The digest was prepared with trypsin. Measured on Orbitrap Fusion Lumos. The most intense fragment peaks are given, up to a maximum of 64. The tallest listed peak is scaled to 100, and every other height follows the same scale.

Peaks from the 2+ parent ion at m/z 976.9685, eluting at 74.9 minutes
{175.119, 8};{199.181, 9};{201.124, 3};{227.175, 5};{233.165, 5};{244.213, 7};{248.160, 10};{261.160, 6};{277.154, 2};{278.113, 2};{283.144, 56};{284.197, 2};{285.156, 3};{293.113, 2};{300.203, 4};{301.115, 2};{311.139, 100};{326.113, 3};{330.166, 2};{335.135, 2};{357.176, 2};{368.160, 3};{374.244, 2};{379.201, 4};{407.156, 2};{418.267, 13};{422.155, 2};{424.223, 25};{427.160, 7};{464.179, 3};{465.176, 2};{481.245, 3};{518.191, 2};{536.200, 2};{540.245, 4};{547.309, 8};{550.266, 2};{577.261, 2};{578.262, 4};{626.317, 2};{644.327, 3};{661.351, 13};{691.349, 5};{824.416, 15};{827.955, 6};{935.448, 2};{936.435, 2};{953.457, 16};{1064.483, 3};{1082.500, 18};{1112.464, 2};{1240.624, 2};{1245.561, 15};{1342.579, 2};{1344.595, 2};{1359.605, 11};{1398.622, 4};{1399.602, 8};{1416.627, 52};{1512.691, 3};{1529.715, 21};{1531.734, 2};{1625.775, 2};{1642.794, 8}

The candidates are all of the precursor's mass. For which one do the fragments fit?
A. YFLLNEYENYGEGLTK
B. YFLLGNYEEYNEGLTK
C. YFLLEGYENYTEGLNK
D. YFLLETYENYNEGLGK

Choose B, YFLLGNYEEYNEGLTK.

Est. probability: 0.99
Labelled peaks: LL-CO internal at 199.181; LL internal at 227.175; FL-CO internal at 233.165; y2 at 248.160; FL internal at 261.160; NY internal at 278.113; a2 at 283.144; LLG internal at 284.197; LGN internal at 285.156; YE internal at 293.113; NEG internal at 301.115; b2 at 311.139; GNY internal at 335.135; FLL internal at 374.244; NYE internal at 407.156; y4 at 418.267; YEE internal at 422.155; b3 at 424.223; GNYE internal at 464.179; NYEE internal at 536.200; y5 at 547.309; y6-NH3 at 644.327; y6 at 661.351; b6-NH3 at 691.349; y7 at 824.416; y8-H2O at 935.448; y8-NH3 at 936.435; y8 at 953.457; y9-H2O at 1064.483; y9 at 1082.500; y10 at 1245.561; y11-NH3 at 1342.579; y11 at 1359.605; y12-H2O at 1398.622; y12-NH3 at 1399.602; y12 at 1416.627; y13-NH3 at 1512.691; y13 at 1529.715; y14-NH3 at 1625.775; y14 at 1642.794